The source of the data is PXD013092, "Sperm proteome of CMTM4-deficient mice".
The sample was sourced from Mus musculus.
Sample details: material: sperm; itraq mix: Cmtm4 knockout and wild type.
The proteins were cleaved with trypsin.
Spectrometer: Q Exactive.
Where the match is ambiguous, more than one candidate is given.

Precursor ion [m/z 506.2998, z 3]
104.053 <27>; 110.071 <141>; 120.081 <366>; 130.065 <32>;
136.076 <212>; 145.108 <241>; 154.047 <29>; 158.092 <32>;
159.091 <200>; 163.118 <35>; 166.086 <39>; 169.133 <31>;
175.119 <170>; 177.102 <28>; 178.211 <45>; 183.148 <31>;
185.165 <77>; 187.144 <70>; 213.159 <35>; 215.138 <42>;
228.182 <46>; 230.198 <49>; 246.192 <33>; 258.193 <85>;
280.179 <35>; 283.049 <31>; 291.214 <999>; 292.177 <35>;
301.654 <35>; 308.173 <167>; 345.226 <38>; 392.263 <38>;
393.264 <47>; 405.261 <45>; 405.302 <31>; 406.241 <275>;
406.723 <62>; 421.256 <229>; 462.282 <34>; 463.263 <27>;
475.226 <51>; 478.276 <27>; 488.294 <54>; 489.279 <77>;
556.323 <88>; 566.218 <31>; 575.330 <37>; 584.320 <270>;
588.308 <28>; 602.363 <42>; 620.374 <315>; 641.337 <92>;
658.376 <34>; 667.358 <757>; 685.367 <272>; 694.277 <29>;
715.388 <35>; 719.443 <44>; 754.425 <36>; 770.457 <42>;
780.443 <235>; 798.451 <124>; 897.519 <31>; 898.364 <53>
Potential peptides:
1. [iTRAQ4plex]-YLYTLVITDK[iTRAQ4plex]: 99%
Modifications: an iTRAQ 4-plex tag on the N-terminus and an iTRAQ 4-plex tag on K10
Formula: C67[13C]6H117N13[15N]2O19
Theoretical neutral mass: 1515.8792 Da
Intensity explained: 67%
Bond coverage: 8 of 9
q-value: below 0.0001
Protein: Large ribosomal subunit protein eL38 (Rpl38, Q9JJI8)
Taxon: Mus musculus
Neutral mass: 1515.878 Da
Explained peaks:
| m/z | ion |
|---|---|
| 291.214 | y1 |
| 667.358 | b4-H2O |
| 620.374 | y4 |
| 406.241 | y2 |
| 685.367 | b4 |
| 584.320 | b3 |
| 145.108 | cleaved tag |
| 780.443 | b5-H2O |
| 421.256 | b2 |
| 136.076 | imm(Y) |
| 308.173 | b1 |
| 798.451 | b5 |
| 556.323 | a3 |
| 185.165 | LV-CO internal |
| 489.279 | y3-H2O |
| 187.144 | TL-CO internal |
| 393.264 | a2 |
| 719.443 | y5 |
| 215.138 | TL internal |
| 770.457 | a5 |
| 602.363 | y4-H2O |
| 213.159 | LV internal |
| 280.179 | a1 |
| 897.519 | b6 |